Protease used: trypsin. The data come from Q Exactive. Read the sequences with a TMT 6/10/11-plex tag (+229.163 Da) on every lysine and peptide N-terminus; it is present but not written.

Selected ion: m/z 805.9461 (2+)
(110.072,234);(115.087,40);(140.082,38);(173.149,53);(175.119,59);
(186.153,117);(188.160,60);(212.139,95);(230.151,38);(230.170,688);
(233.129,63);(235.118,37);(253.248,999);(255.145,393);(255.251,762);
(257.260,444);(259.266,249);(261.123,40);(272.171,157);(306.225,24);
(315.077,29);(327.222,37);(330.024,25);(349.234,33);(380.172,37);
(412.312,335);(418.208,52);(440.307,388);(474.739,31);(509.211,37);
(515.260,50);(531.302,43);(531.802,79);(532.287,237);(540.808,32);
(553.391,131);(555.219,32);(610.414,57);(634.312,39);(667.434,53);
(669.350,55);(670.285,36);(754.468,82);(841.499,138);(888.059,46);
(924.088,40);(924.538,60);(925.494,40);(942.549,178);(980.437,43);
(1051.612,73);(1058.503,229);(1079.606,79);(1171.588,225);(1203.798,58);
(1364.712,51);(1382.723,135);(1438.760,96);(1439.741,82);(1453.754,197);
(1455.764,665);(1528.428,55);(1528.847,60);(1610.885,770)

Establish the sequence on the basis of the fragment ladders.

The precursor, m/z 805.9461 with charge state 2+, has neutral mass 1609.878 Da.

With water plus a proton (19.018) as the starting point, the y ladder from the C-terminus reads:
y1 175.119: +156.101 = R
y2 272.171: +97.052 = P
y4 532.287: +260.116 = tentatively L/I + M(+15.99), or P + Y, order unknown
y5 669.350: +137.063 = H
y? 1058.503: +389.153 = a gap that this step does not resolve
y? 1171.588: +113.085 = L/I
Delta mass, final y ion to intact peptide (MH+): 439.30 = tentatively L/I + P, after taking off the terminal +229.16, order unknown

The b series goes from the N-terminus, and its starting value is a proton (1.007):
b1 327.222: +326.215 = P with the terminal +229.16
b2 440.307: +113.085 = L/I
b3 553.391: +113.084 = L/I
b4 610.414: +57.023 = G
b5 667.434: +57.020 = G
b6 754.468: +87.034 = S
b7 841.499: +87.031 = S
b8 942.549: +101.050 = T
b9 1079.606: +137.057 = H

From these steps alone: PLLGGSSTH{260.116}PR. Leu and Ile weigh the same, so both are written L.

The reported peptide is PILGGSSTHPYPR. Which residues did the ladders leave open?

260.116 Da is PY, whose residues add up to 260.116.
The peptide's calculated mass is 1609.878 Da.

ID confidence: 0.99
Peaks accounted for: 110.072 imm(H), 175.119 y1, 230.170 whole tag, 255.145 y2-NH3, 272.171 y2, 327.222 b1, 412.312 a2, 418.208 y3-NH3, 440.307 b2, 515.260 y4-NH3, 531.302 b9-H2O^2, 532.287 y4, 553.391 b3, 610.414 b4, 667.434 b5, 669.350 y5, 754.468 b6, 841.499 b7, 924.538 b8-H2O, 942.549 b8, 1051.612 a9, 1058.503 y10, 1079.606 b9, 1171.588 y11, 1610.885 p